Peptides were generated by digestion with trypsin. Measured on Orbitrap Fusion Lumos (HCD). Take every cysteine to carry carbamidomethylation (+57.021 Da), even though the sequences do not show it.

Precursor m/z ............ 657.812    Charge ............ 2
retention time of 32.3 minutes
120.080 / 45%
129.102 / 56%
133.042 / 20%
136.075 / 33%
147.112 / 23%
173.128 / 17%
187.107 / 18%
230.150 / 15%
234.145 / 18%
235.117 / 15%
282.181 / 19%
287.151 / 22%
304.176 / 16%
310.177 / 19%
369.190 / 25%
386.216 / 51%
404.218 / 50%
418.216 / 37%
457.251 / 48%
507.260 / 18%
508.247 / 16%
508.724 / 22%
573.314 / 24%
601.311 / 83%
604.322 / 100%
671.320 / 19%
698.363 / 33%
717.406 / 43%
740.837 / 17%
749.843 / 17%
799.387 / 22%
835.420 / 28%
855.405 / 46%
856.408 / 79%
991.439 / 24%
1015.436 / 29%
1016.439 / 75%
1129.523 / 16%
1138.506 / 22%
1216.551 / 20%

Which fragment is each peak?
147.11,y1 +K
234.15,y2 +S
507.26,y4 +CI
855.41,y8
1015.44,y9 +C
187.11,b2 +VS
129.10,y1-18
282.18,b3-18
133.04,C(cam) immonium
136.08,Y immonium

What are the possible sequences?
VSLCGGAYCISK (prob. 99%)
Looks chimeric with: FRPAEPHFTSDGSSFYK (3+), giving b2 304.18, y2 310.18, b5 601.31, b6 698.36, b7 835.42, y9 991.44, y10 1138.51